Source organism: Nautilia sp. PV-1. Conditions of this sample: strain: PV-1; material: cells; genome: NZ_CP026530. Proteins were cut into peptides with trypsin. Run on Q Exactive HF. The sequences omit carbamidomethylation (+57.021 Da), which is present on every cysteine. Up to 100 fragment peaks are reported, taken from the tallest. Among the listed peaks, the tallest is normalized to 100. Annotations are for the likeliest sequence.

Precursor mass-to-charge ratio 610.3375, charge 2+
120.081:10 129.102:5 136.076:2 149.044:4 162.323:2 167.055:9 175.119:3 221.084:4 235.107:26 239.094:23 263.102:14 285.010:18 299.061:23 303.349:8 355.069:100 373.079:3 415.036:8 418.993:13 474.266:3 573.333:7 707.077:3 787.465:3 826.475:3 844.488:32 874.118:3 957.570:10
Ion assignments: y1 +R = 175.119, y4 +AVE = 474.266, y5 +V = 573.333, y7 +TI = 787.465, y8 +G = 844.488, y9 +I = 957.570, b2 +DF = 263.102, y8-H2O = 826.475, a2 = 235.107, F immonium = 120.081
First choice: DFIGTIVAVER
Match probability: 0.99
Alternative assignments: none in contention
Modified residues: none | Matched intensity: 32% | Bond coverage: 6 of 10 | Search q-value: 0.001 | Observed mass: 1218.660 Da